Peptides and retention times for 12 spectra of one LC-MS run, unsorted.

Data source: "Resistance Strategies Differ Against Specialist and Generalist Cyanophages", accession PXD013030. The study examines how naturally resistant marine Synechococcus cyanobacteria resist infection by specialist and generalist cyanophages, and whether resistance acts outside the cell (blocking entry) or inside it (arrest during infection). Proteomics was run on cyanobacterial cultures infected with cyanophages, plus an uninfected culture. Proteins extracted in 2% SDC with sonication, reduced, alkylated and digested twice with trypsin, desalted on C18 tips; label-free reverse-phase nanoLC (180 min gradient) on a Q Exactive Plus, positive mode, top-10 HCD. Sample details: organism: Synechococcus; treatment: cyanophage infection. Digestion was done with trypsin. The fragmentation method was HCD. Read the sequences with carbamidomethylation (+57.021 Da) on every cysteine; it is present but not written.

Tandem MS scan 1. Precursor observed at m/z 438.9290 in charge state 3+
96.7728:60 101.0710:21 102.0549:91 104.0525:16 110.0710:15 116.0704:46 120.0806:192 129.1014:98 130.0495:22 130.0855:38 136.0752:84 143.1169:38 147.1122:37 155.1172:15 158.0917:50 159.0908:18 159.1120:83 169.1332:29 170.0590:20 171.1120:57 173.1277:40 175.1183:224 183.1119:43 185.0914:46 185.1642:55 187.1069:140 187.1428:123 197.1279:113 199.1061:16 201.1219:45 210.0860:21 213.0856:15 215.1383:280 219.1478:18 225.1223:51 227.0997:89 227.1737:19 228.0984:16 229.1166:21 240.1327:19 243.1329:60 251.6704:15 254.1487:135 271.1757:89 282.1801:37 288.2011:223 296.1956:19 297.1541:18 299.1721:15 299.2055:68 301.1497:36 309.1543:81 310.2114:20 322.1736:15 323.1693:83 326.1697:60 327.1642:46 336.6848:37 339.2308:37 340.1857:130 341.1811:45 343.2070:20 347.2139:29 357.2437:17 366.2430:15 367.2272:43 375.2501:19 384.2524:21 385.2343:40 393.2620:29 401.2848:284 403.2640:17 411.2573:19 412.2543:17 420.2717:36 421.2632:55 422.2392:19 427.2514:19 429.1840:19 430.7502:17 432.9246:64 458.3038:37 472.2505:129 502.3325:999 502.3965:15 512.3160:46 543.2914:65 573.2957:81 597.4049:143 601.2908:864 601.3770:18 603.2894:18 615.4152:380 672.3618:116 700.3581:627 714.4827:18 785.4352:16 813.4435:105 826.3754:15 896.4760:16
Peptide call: SRVEEVLTILR (99%)
Ions assigned: E immonium at 102.0549, y1-NH3 at 158.0917, y1 at 175.1183, int. LT-CO at 187.1428, int. LT-H2O at 197.1279, int. VE-CO at 201.1219, int. LT at 215.1383, int. IL at 227.1737, int. VE at 229.1166, y4++ at 251.6704, y2-NH3 at 271.1757, y2 at 288.2011, y5-H2O++ at 299.2055, b5++ at 301.1497, b3 at 343.2070, y3 at 401.2848, prec-H2O+++ at 432.9246, b4 at 472.2505, y4 at 502.3325, a5 at 573.2957, y5-H2O at 597.4049, b5 at 601.2908, y5 at 615.4152, a6 at 672.3618, b6 at 700.3581, y6 at 714.4827, b7 at 813.4435, b8-H2O at 896.4760
RT (min): 171.5

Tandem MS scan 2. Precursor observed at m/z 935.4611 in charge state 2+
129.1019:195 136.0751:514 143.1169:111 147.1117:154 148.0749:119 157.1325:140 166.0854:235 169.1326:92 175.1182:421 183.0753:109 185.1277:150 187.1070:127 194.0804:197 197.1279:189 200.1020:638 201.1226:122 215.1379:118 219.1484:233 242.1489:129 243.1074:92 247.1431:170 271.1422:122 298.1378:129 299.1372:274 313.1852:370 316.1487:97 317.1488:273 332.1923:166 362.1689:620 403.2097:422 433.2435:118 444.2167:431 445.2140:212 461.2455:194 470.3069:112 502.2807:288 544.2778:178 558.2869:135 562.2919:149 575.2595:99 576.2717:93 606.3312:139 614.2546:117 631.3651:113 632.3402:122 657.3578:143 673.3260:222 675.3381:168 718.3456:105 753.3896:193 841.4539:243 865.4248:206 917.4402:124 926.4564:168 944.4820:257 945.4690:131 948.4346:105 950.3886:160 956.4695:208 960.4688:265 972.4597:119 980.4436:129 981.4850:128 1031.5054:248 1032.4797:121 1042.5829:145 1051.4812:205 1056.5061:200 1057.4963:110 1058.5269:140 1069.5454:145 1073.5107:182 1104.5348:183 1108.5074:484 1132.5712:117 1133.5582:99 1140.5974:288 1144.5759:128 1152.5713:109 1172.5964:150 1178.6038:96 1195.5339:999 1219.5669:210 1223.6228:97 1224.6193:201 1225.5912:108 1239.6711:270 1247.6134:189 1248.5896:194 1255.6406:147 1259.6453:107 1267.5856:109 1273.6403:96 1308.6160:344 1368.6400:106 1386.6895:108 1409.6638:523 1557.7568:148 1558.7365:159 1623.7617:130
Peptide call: FVDVTISGADFTDVPMR (90%)
Ions assigned: y1 at 175.1182, a2 at 219.1484, b2 at 247.1431, int. DVT-H2O at 298.1378, int. DVT at 316.1487, b3 at 362.1689, y3 at 403.2097, a4 at 433.2435, b4 at 461.2455, y4 at 502.2807, b5-H2O at 544.2778, b5 at 562.2919, b6-H2O at 657.3578, y6 at 718.3456, y7 at 865.4248, prec-H2O++ at 926.4564, y8 at 980.4436, y9 at 1051.4812, y10 at 1108.5074, b11 at 1152.5713, y11 at 1195.5339, y12 at 1308.6160, b13 at 1368.6400, y13 at 1409.6638, y15 at 1623.7617
RT (min): 197.5

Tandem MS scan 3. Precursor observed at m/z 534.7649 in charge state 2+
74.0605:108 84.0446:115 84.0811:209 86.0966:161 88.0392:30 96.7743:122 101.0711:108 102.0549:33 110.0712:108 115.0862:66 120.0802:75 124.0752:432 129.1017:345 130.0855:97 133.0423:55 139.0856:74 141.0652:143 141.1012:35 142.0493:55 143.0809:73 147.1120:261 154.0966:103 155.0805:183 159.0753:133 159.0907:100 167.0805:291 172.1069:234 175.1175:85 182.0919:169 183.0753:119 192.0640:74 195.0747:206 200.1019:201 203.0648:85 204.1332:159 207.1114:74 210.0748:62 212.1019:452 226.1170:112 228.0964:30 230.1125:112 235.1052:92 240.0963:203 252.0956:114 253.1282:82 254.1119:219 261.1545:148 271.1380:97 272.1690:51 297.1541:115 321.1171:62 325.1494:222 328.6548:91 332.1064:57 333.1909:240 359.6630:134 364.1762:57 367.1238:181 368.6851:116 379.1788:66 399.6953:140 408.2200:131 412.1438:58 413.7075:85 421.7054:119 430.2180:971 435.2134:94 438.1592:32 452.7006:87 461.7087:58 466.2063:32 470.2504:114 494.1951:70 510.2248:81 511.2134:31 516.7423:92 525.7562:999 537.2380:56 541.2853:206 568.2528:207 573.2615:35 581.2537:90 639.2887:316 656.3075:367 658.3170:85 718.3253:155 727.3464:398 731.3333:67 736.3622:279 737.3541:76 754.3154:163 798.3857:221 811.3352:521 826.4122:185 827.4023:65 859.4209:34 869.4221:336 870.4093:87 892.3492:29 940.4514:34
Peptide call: QAAAADAHWK (99%)
Ions assigned: Q-NH3 immonium at 84.0446, K-NH3 immonium at 84.0811, D immonium at 88.0392, a1 at 101.0711, H immonium at 110.0712, int. AA-CO at 115.0862, y1-H2O at 129.1017, y1-NH3 at 130.0855, int. AA at 143.0809, y1 at 147.1120, W immonium at 159.0907, a2 at 172.1069, b2-H2O at 182.0919, b2-NH3 at 183.0753, b2 at 200.1019, b3-H2O at 253.1282, b3-NH3 at 254.1119, b3 at 271.1380, b4-NH3 at 325.1494, y5++ at 328.6548, y2 at 333.1909, b8-H2O++ at 359.6630, y6++ at 364.1762, y7++ at 399.6953, y8++ at 435.2134, b9-H2O++ at 452.7006, b9++ at 461.7087, y3 at 470.2504, b6-H2O at 510.2248, b6-NH3 at 511.2134, prec-H2O++ at 525.7562, y4 at 541.2853, y5-NH3 at 639.2887, y5 at 656.3075, b8-H2O at 718.3253, y6 at 727.3464, y7 at 798.3857, y8 at 869.4221, y9 at 940.4514
RT (min): 64.5

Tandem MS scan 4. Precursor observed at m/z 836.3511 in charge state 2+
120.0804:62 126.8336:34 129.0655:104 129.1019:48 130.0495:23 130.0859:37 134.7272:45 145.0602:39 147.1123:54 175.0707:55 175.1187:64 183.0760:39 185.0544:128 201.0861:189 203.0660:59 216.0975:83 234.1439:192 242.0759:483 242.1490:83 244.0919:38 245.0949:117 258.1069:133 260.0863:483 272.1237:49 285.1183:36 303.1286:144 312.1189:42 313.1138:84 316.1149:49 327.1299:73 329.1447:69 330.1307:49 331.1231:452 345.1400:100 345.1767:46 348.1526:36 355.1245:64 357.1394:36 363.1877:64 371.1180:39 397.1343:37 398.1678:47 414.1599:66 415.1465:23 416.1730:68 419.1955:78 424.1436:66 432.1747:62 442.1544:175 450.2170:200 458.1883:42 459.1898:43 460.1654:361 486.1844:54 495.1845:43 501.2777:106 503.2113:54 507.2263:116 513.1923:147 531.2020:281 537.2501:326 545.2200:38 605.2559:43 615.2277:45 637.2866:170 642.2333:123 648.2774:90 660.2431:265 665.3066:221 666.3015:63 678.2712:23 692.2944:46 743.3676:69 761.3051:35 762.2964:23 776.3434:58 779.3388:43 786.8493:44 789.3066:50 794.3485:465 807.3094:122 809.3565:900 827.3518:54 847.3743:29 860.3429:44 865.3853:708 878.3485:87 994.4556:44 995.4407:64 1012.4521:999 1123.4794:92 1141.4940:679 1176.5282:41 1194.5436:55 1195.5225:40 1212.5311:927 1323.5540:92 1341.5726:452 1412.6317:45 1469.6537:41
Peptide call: DSGAEAEFAEQSSESK (99%)
Ions assigned: F immonium at 120.0804, int. GA at 129.0655, y1-H2O at 129.1019, y1-NH3 at 130.0859, int. SG at 145.0602, y1 at 147.1123, a2 at 175.0707, int. AE-H2O at 183.0760, b2-H2O at 185.0544, int. AE at 201.0861, b2 at 203.0660, int. QS at 216.0975, y2 at 234.1439, b3-H2O at 242.0759, int. EQ at 258.1069, b3 at 260.0863, int. AEA at 272.1237, a4 at 303.1286, int. EAE-H2O at 312.1189, b4-H2O at 313.1138, int. EQS-H2O at 327.1299, int. AEQ at 329.1447, int. EAE at 330.1307, b4 at 331.1231, int. EQS at 345.1400, y3-H2O at 345.1767, int. AEF at 348.1526, y3 at 363.1877, int. AEQS at 416.1730, b5-H2O at 442.1544, y4 at 450.2170, b5 at 460.1654, b6-H2O at 513.1923, b6 at 531.2020, y5 at 537.2501, b7-H2O at 642.2333, y6-NH3 at 648.2774, b7 at 660.2431, y6 at 665.3066, y7-H2O at 776.3434, b8-H2O at 789.3066, y7 at 794.3485, b8 at 807.3094, y8-H2O at 847.3743, b9-H2O at 860.3429, y8 at 865.3853, b9 at 878.3485, y9 at 1012.4521, y10-H2O at 1123.4794, y10 at 1141.4940, y11 at 1212.5311, y12-H2O at 1323.5540, y12 at 1341.5726
RT (min): 112.2

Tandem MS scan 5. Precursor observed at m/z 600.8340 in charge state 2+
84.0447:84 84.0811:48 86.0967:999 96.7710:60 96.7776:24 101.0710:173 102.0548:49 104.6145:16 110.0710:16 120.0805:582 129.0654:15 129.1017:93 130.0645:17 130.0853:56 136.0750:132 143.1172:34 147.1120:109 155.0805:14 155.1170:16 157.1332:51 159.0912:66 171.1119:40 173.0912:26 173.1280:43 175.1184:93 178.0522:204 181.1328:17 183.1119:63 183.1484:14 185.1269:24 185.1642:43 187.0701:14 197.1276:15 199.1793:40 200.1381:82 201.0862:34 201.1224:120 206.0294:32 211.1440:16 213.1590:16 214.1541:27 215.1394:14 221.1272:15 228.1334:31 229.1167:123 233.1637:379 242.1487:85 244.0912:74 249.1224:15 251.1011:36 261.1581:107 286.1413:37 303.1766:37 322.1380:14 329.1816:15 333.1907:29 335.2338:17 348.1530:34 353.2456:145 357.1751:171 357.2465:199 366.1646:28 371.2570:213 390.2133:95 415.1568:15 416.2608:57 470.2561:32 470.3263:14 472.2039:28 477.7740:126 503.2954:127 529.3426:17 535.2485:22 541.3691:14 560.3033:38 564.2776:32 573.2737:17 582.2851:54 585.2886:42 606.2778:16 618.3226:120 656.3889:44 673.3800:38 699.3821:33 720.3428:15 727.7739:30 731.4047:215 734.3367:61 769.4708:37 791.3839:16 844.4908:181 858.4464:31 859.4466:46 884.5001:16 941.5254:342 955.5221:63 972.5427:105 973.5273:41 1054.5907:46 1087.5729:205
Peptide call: IDQLLDLGWK (99%)
Ions assigned: Q-NH3 immonium at 84.0447, K-NH3 immonium at 84.0811, L/I immonium at 86.0967, Q immonium at 101.0710, y1-H2O at 129.1017, y1-NH3 at 130.0853, y1 at 147.1120, W immonium at 159.0912, a2 at 201.1224, b2 at 229.1167, a3 at 329.1816, y2 at 333.1907, b3 at 357.1751, y3 at 390.2133, b4 at 470.2561, y8-H2O++ at 477.7740, y4 at 503.2954, y5 at 618.3226, y6 at 731.4047, y7 at 844.4908, y8-NH3 at 955.5221, y8 at 972.5427, y9 at 1087.5729
RT (min): 195.9

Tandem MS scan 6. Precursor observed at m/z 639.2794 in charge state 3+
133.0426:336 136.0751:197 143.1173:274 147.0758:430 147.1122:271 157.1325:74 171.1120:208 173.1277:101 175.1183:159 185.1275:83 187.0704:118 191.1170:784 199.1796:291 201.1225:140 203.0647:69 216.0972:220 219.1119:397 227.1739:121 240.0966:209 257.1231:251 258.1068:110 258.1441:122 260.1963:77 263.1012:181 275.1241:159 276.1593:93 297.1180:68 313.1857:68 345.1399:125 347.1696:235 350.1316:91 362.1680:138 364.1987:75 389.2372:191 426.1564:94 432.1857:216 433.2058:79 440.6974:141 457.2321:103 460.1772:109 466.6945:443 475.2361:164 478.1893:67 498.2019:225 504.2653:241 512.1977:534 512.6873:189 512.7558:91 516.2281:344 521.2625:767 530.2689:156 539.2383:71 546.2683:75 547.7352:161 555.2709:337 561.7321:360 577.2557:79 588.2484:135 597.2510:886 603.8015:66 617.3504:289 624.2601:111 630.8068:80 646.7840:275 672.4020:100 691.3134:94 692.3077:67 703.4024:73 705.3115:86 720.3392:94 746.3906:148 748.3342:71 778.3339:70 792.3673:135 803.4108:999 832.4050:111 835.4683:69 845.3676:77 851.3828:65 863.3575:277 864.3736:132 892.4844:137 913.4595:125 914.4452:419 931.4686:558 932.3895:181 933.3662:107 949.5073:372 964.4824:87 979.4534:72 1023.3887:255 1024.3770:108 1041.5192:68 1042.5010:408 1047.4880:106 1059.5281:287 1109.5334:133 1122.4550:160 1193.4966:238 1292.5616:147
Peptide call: HHSISEGDCVAVFDSQGA (99%)
Ions assigned: C(cam) immonium at 133.0426, y2 at 147.0758, y3-H2O at 257.1231, y3-NH3 at 258.1068, b2 at 275.1241, y4-NH3 at 345.1399, int. FDS at 350.1316, y4 at 362.1680, b8++ at 432.1857, int. AVFD at 433.2058, b4-H2O at 457.2321, b4 at 475.2361, int. FDSQ at 478.1893, b9++ at 512.1977, b10++ at 561.7321, b11-H2O++ at 588.2484, b11++ at 597.2510, y6 at 624.2601, b12++ at 646.7840, b6 at 691.3134, y7-H2O at 705.3115, a7 at 720.3392, b7 at 748.3342, b8 at 863.3575, b9 at 1023.3887, b10 at 1122.4550, b11 at 1193.4966, b12 at 1292.5616
Apparently also in the isolation window: AFQQGELDLEK/2 at m/z 639.32, with y1 at 147.1122, b2 at 219.1119, b3 at 347.1696, y3 at 389.2372, y4 at 504.2653, y5 at 617.3504, y6 at 746.3906, y7 at 803.4108, y8 at 931.4686, y9 at 1059.5281
RT (min): 128.7

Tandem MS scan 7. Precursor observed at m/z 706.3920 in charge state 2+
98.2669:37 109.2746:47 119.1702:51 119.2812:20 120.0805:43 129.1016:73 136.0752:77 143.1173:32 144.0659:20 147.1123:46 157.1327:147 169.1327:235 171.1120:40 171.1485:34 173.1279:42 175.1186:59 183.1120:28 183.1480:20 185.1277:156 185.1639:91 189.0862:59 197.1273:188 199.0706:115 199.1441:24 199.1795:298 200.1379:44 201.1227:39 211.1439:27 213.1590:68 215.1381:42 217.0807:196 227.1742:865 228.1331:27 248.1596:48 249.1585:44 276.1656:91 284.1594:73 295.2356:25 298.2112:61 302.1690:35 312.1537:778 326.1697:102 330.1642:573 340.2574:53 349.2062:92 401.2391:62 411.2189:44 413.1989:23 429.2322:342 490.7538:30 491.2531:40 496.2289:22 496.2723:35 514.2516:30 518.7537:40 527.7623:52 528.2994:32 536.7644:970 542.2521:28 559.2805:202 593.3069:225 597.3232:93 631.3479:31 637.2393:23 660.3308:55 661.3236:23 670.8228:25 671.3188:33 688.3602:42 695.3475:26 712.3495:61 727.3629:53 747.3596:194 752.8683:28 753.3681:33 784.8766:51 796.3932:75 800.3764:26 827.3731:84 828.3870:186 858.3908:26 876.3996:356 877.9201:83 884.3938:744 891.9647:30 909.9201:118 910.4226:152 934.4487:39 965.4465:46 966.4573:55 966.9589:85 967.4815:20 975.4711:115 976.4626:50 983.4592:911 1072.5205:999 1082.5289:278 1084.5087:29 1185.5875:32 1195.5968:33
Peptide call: LLIPVESTPGETR (99%)
Ions assigned: y1 at 175.1186, a2 at 199.1795, b2 at 227.1742, y2 at 276.1656, int. PVE at 326.1697, b3 at 340.2574, int. PVES at 413.1989, int. PVEST at 514.2516, y10-H2O++ at 527.7623, y10++ at 536.7644, y5-NH3 at 542.2521, y5 at 559.2805, y11++ at 593.3069, y6 at 660.3308, y7 at 747.3596, y8-H2O at 858.3908, y8 at 876.3996, y9 at 975.4711, y10 at 1072.5205
Apparently also in the isolation window: DTLVVGDDTFTTK/2 at m/z 706.35, with y1 at 147.1123, b2 at 217.0807, y2 at 248.1596, b3 at 330.1642, y3 at 349.2062, b4 at 429.2322, y4 at 496.2723, b5 at 528.2994, y5 at 597.3232, y6 at 712.3495, y7 at 827.3731, y8 at 884.3938, y9 at 983.4592, y10 at 1082.5289
RT (min): 148.2

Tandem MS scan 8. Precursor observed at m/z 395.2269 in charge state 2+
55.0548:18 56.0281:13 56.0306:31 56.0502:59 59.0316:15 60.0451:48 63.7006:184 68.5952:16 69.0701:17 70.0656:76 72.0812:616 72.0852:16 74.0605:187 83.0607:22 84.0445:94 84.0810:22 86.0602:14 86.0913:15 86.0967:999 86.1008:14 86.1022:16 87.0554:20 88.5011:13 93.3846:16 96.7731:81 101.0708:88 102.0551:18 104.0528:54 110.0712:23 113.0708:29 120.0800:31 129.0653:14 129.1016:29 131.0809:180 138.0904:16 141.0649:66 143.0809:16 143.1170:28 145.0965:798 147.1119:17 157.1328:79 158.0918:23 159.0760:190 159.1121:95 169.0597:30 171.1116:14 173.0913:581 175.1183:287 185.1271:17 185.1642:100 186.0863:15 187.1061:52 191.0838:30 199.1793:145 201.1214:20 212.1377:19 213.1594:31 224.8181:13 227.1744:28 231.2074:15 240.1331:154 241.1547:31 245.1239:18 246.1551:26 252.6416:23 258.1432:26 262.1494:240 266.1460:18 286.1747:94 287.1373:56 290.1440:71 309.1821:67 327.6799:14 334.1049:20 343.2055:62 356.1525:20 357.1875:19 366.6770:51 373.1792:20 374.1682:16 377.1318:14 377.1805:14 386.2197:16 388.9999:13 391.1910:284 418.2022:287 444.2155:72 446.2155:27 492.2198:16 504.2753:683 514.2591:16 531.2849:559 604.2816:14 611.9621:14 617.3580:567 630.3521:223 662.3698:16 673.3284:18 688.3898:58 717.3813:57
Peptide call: TAIIESR (99%)
Ions assigned: S immonium at 60.0451, a1 at 74.0605, E-H2O immonium at 84.0445, L/I immonium at 86.0967, E immonium at 102.0551, a2 at 145.0965, int. AI-CO at 157.1328, y1-NH3 at 158.0918, b2 at 173.0913, y1 at 175.1183, int. AI at 185.1271, int. II-CO at 199.1793, int. II at 227.1744, y2-NH3 at 245.1239, y4++ at 252.6416, y2 at 262.1494, b3 at 286.1747, y5++ at 309.1821, y3-H2O at 373.1792, y3-NH3 at 374.1682, prec-H2O++ at 386.2197, y3 at 391.1910, y4 at 504.2753, y5 at 617.3580, y6 at 688.3898
RT (min): 67.4

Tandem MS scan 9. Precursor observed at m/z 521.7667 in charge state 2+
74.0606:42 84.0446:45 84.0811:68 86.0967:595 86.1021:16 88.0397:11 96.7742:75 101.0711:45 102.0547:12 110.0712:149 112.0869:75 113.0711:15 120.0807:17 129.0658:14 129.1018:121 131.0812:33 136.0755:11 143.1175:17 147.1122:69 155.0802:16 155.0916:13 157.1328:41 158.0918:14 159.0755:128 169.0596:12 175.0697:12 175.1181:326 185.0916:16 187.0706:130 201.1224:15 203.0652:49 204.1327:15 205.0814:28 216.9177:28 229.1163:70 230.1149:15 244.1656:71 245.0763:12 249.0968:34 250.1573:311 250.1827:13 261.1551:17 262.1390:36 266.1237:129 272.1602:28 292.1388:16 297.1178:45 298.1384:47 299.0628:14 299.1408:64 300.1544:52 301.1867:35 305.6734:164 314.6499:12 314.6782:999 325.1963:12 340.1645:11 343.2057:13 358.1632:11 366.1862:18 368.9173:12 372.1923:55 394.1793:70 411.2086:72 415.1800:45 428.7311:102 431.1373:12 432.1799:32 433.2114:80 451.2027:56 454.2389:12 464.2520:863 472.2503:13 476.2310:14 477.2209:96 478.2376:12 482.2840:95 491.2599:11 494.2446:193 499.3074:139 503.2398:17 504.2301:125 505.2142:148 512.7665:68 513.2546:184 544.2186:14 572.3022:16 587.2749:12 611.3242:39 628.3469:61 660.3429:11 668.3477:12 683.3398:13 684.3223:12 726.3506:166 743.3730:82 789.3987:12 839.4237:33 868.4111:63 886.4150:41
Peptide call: DAIDEPARR (99%)
Ions assigned: E-H2O immonium at 84.0446, L/I immonium at 86.0967, a1 at 88.0397, E immonium at 102.0547, R-NH3 immonium at 112.0869, y1-NH3 at 158.0918, a2 at 159.0755, b2-H2O at 169.0596, y1 at 175.1181, b2 at 187.0706, int. ID-CO at 201.1224, int. ID at 229.1163, int. DE at 245.0763, y4++ at 250.1573, a3 at 272.1602, int. EPA at 298.1384, b3 at 300.1544, y5-H2O++ at 305.6734, y5++ at 314.6782, int. PAR at 325.1963, y6++ at 372.1923, b4 at 415.1800, y7++ at 428.7311, int. EPAR at 454.2389, y8++ at 464.2520, y4-NH3 at 482.2840, y4 at 499.3074, prec-NH3++ at 513.2546, b5 at 544.2186, y5-NH3 at 611.3242, y5 at 628.3469, y6-NH3 at 726.3506, y6 at 743.3730, b8 at 868.4111
RT (min): 58.4

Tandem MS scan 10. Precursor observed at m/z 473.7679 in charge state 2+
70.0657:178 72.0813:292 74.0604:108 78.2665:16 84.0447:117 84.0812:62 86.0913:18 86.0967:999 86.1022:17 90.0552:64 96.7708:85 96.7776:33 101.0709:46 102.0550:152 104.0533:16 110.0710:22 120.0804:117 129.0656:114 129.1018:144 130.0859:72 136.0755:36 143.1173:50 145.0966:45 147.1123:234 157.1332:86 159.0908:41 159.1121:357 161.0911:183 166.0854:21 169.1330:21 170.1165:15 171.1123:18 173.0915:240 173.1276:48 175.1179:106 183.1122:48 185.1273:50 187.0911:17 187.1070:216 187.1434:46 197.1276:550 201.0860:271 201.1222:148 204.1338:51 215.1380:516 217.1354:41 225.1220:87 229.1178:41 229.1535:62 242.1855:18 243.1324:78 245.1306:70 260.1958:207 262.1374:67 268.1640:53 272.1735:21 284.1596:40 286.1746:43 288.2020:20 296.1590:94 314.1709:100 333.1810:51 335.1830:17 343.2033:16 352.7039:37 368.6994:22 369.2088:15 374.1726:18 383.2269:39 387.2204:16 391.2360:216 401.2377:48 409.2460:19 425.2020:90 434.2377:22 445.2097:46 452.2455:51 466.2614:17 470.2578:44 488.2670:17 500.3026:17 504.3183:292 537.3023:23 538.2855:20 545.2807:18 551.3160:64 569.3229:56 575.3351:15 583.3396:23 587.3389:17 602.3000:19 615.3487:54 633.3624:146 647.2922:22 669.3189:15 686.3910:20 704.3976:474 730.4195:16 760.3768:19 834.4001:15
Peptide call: EIAEIMLK (99%)
Ions assigned: E-H2O immonium at 84.0447, K-NH3 immonium at 84.0812, L/I immonium at 86.0967, a1 at 102.0550, M immonium at 104.0533, y1-H2O at 129.1018, y1-NH3 at 130.0859, y1 at 147.1123, int. IA-CO at 157.1332, int. AE-CO at 173.0915, int. IA at 185.1273, int. AE at 201.0860, a2 at 215.1380, int. IM-CO at 217.1354, b2-H2O at 225.1220, y2-H2O at 242.1855, b2 at 243.1324, int. IM at 245.1306, y2 at 260.1958, a3 at 286.1746, b3-H2O at 296.1590, b3 at 314.1709, y6++ at 352.7039, int. EIM at 374.1726, y3 at 391.2360, y7++ at 409.2460, b4-H2O at 425.2020, int. AEIM at 445.2097, y4 at 504.3183, b5-H2O at 538.2855, y5-H2O at 615.3487, y5 at 633.3624, b6-H2O at 669.3189, y6-H2O at 686.3910, y6 at 704.3976
RT (min): 143.8

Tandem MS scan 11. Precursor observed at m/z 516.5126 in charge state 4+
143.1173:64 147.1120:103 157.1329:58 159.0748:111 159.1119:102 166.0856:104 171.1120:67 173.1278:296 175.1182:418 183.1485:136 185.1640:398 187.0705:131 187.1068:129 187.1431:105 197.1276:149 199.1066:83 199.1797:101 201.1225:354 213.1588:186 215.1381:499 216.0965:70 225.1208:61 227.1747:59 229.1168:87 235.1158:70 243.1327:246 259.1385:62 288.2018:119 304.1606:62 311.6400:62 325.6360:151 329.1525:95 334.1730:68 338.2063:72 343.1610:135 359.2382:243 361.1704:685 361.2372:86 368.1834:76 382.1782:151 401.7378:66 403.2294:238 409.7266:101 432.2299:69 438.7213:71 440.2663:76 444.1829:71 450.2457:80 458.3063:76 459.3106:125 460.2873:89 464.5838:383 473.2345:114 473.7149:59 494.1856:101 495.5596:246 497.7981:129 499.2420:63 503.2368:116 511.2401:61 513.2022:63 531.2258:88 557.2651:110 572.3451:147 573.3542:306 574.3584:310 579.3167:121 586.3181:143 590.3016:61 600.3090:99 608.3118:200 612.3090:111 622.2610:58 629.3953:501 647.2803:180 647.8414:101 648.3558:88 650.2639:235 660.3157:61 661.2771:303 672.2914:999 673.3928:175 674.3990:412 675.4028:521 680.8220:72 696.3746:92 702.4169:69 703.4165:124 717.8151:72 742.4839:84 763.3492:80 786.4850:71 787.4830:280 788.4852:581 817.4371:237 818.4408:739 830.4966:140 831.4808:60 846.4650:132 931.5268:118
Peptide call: DLDGRDPHYDHLLLVER (99%)
Ions assigned: y1 at 175.1182, a2 at 201.1225, b2 at 229.1168, y2 at 304.1606, int. DGR at 329.1525, y3 at 403.2294, y10+++ at 432.2299, y7++ at 440.2663, int. DGRD at 444.1829, y11+++ at 464.5838, b5 at 557.2651, y9++ at 579.3167, y15+++ at 612.3090, y5 at 629.3953, y10++ at 647.8414, int. PHYDH at 650.2639, b11++ at 661.2771, b6 at 672.2914, y11++ at 696.3746, b12++ at 717.8151, y6 at 742.4839, int. PHYDHL at 763.3492
RT (min): 144.5

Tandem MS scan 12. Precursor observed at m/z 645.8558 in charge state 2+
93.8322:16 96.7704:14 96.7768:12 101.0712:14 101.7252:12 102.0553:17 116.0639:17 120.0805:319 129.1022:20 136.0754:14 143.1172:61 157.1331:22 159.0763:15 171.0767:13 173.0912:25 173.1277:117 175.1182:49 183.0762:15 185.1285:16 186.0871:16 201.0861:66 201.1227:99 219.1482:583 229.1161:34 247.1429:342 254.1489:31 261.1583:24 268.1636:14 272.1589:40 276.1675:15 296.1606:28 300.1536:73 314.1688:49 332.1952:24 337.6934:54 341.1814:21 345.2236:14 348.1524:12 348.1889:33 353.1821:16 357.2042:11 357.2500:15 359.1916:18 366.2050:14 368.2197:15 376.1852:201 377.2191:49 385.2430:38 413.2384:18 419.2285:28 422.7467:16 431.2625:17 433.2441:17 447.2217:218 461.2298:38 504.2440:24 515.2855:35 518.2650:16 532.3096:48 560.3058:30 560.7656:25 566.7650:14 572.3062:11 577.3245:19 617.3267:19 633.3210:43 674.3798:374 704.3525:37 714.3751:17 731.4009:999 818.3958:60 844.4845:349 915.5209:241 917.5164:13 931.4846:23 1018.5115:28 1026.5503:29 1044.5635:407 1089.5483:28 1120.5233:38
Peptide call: FVEALGPTVTTR (99%)
Ions assigned: E immonium at 102.0553, F immonium at 120.0805, int. AL-CO at 157.1331, int. EA-CO at 173.0912, int. TV-CO at 173.1277, y1 at 175.1182, int. EA-H2O at 183.0762, int. AL at 185.1285, int. EA at 201.0861, int. TV at 201.1227, a2 at 219.1482, int. VE at 229.1161, b2 at 247.1429, int. LGP at 268.1636, y2 at 276.1675, int. EAL-H2O at 296.1606, int. VEA at 300.1536, int. EAL at 314.1688, y6++ at 337.6934, a3 at 348.1889, y7++ at 366.2050, b3 at 376.1852, int. VEAL at 413.2384, a4 at 419.2285, y8++ at 422.7467, b4 at 447.2217, a5 at 532.3096, b5 at 560.3058, y5 at 577.3245, b6 at 617.3267, y6 at 674.3798, b7 at 714.3751, y7 at 731.4009, y8 at 844.4845, y9 at 915.5209, y10-H2O at 1026.5503, y10 at 1044.5635
RT (min): 131.2